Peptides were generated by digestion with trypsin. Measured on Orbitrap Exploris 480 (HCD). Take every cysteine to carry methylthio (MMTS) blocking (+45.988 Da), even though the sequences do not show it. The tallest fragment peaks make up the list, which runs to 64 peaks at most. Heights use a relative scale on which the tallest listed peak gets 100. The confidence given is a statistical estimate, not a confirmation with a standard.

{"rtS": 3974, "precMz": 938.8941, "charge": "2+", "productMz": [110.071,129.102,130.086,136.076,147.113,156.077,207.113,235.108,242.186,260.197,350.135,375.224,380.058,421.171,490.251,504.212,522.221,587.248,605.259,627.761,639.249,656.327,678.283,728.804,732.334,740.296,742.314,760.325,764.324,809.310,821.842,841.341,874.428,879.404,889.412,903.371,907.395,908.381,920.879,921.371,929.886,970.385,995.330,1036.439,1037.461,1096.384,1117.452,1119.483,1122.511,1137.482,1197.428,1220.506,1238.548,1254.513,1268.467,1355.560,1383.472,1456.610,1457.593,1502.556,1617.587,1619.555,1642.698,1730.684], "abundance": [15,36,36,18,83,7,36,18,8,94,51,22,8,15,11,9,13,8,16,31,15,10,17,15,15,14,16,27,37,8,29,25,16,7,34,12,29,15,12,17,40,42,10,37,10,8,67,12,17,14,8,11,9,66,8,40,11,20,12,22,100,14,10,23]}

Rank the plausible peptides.
AYDATTHFETTCDDIK
Match probability: 0.99

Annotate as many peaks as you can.
- 147.113: y1
- 260.197: y2
- 375.224: y3
- 490.251: y4
- 639.249: y5
- 740.296: y6
- 841.341: y7
- 970.385: y8
- 1117.452: y9
- 1254.513: y10
- 627.761: y10²⁺
- 1355.560: y11
- 678.283: y11²⁺
- 1456.610: y12
- 728.804: y12²⁺
- 764.324: y13²⁺
- 821.842: y14²⁺
- 903.371: y15²⁺
- 235.108: b2
- 350.135: b3
- 421.171: b4
- 522.221: b5
- 760.325: b7
- 907.395: b8
- 1036.439: b9
- 1137.482: b10
- 1502.556: b13
- 1617.587: b14
- 129.102: y1-H2O
- 130.086: y1-NH3
- 242.186: y2-H2O
- 504.212: b5-H2O
- 605.259: b6-H2O
- 742.314: b7-H2O
- 1119.483: b10-H2O
- 207.113: a2
- 732.334: a7
- 879.404: a8
- 929.886: parent-H2O²⁺
- 380.058: internal-CDD
- 110.071: imm. H
- 136.076: imm. Y

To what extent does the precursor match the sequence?
By calculation the m/z is 938.8900, which means an error of +4.3 ppm.

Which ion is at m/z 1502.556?
That's b13 at m/z 1502.556, in other words the first 13 residues (AYDATTHFETTCD), charge 1+.

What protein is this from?
Rab GDP dissociation inhibitor beta (Gdi2, P50399), residues 403 to 418.

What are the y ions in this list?
y1, y2, y3, y4, y5, y6, y7, y8, y9, y10, y11, y12, y13, y14 and y15.